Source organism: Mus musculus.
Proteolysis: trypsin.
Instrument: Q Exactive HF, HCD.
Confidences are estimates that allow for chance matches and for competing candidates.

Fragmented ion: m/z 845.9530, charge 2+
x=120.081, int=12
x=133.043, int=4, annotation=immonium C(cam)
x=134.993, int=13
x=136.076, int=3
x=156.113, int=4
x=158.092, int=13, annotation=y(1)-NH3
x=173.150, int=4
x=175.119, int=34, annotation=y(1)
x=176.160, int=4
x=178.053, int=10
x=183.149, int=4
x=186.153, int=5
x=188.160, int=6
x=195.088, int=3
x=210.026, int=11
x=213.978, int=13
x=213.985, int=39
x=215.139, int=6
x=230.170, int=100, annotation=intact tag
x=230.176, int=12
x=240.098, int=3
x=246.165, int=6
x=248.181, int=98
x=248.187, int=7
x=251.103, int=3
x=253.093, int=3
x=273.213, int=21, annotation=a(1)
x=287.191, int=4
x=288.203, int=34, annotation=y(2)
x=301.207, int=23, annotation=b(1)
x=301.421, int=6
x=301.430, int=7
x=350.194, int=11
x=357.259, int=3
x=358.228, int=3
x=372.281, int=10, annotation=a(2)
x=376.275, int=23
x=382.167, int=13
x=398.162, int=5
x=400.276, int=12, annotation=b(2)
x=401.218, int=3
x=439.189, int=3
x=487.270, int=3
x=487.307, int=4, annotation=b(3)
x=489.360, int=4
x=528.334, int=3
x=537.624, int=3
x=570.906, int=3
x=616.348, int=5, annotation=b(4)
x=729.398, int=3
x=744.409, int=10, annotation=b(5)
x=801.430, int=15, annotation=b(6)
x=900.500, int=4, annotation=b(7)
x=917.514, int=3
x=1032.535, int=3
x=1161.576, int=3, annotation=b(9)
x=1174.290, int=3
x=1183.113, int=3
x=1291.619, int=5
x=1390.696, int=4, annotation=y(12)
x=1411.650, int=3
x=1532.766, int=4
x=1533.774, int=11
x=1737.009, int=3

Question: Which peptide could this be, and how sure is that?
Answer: [TMT6plex]-AVSEQGVC[Carbamidomethyl]TLEIR
ID confidence: 99%

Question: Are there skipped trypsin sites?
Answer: Missed sites: 0.

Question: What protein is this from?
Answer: Myosin-binding protein H (Mybph, P70402), residues 436 to 448.

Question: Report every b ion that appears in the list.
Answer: b1, b2, b3, b4, b5, b6, b7 and b9.